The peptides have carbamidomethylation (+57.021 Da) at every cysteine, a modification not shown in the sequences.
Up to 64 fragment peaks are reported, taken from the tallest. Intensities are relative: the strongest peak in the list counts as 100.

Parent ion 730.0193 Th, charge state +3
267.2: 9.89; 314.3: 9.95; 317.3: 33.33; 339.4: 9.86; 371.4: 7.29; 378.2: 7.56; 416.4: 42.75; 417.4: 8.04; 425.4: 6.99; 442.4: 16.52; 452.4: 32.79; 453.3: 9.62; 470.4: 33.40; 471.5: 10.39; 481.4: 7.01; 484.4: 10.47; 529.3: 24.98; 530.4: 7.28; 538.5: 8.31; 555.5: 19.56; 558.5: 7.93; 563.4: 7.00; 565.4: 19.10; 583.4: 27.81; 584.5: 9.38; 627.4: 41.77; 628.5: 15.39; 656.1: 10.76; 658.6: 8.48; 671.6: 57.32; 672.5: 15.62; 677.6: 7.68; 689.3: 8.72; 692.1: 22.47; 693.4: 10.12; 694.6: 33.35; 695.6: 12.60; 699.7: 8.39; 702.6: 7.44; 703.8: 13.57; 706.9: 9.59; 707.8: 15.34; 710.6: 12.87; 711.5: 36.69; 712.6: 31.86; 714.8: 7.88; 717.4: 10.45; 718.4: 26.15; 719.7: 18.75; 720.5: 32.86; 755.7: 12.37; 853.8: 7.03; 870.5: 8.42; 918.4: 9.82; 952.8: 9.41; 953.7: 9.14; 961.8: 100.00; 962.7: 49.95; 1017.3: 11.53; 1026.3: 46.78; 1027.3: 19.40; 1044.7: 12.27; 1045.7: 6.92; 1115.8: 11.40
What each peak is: nothing assigned
Matches: not identified
Neutral mass: 2187.036 Da

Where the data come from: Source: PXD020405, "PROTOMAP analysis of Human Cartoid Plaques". Origin (species): Homo sapiens. Sample details: material: carotid atherosclerotic plaque tissue; clinical group: carotid atherosclerosis; method: SDS-PAGE in-gel tryptic digest, label-free LC-MS/MS; fraction: gel band 1. Protease used: trypsin. Frag. method: CID. MS2 resolution: low (0.5 m/z tolerance).